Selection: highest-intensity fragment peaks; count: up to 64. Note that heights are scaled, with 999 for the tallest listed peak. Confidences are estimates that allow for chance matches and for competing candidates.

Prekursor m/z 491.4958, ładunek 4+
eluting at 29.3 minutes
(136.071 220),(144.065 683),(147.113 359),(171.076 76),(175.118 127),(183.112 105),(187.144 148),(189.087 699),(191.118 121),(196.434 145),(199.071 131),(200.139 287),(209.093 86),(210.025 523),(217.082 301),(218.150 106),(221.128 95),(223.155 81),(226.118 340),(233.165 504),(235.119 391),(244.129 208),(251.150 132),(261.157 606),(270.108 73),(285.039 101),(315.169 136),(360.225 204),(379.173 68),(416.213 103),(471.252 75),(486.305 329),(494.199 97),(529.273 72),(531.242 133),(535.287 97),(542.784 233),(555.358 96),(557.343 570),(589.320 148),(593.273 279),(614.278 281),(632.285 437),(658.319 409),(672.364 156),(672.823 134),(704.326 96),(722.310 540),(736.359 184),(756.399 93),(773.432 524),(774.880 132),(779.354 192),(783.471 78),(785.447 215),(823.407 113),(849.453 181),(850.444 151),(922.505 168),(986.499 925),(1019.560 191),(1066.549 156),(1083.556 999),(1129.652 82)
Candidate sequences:
1. DTAKDTFTPHLM(ox)TQVNK (prob. 99%)
Mods: oxidation on M12; Calculated monoisotopic mass: 1961.9517 Da; Error: +1.2 ppm; Bond coverage: 13 of 16; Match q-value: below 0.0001; From protein: Minor extracellular protease vpr (SMACR_06677, A0A8S8ZWB8); Protein's organism: Sordaria macrospora; Measured neutral mass: 1961.954 Da; Order not shown by the fragments: D1-T2, A3-K4, T13-Q14
Matched peaks:
- 147.113: y1 +K
- 261.157: y2 +N
- 360.225: y3 +V
- 589.320: y5 +TQ
- 736.359: y6 +M(ox)
- 849.453: y7 +L
- 986.499: y8 +H
- 1083.556: y9 +P
- 217.082: b2 +DT
- 416.213: b4 +AK
- 531.242: b5 +D
- 632.285: b6 +T
- 779.354: b7 +F
- 244.129: y2-NH3
- 471.252: y4-NH3
- 672.364: y6-CH4SO
- 785.447: y7-CH4SO
- 922.505: y8-CH4SO
- 1019.560: y9-CH4SO
- 1066.549: y9-NH3
- 199.071: b2-H2O
- 270.108: b3-H2O
- 614.278: b6-H2O
- 189.087: a2
- 200.139: int AK
- 223.155: int HL-CO
- 235.119: int PH
- 251.150: int HL

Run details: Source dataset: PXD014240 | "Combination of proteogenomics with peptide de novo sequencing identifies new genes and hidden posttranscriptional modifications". Origin (species): Sordaria macrospora. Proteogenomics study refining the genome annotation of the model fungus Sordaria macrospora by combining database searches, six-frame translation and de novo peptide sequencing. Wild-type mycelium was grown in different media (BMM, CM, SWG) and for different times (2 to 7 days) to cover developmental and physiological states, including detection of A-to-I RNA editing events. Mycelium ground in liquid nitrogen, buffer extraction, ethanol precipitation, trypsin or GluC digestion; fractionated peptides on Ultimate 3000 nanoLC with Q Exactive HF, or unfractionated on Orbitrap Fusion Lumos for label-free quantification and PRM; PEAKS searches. Experimental condition: strain: R19027 (wild type); genotype: wild type; genome: PRJNA391581; material: mycelium; time: 7 days; medium: BMM liquid medium; method: trypsin digestion, pH 8. The peptides result from digestion with trypsin.